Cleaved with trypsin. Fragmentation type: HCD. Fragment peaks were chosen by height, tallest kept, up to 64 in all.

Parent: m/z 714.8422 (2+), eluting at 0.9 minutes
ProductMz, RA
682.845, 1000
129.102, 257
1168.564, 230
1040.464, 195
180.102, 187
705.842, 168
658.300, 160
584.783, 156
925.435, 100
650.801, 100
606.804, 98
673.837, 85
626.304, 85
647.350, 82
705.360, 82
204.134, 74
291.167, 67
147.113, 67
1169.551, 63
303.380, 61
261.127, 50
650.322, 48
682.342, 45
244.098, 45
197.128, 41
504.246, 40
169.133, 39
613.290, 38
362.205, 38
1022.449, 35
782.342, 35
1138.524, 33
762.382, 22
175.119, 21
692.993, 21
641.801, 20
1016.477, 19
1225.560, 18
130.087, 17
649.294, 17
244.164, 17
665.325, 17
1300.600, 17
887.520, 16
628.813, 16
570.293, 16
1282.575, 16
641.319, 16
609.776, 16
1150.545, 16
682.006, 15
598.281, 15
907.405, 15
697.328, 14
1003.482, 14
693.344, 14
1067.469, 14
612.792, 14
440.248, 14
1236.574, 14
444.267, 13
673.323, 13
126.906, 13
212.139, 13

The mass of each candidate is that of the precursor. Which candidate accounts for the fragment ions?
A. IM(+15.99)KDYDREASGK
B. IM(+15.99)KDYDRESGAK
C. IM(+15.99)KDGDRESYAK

A. Tally of matched b and y ions: 20 for A, 15 for B and 10 for C.

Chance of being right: 99%
Annotated peaks: y1-H2O 129.102; y1-NH3 130.087; y1 147.113; b2-CH4SO 197.128; y2 204.134; b2 261.127; y3 291.167; y4 362.205; b4-CH4SO 440.248; b4 504.246; y10^2+ 584.783; b10^2+ 613.290; y11-CH4SO^2+ 626.304; b11^2+ 641.801; y6 647.350; b5-H2O 649.294; y11^2+ 658.300; parent-CH4SO^2+ 682.845; parent-H2O^2+ 705.842; y7 762.382; b6 782.342; y8 925.435; b8-CH4SO 1003.482; y9-H2O 1022.449; y9 1040.464; b8 1067.469; b9 1138.524; y10-H2O 1150.545; y10 1168.564; b10 1225.560; b11 1282.575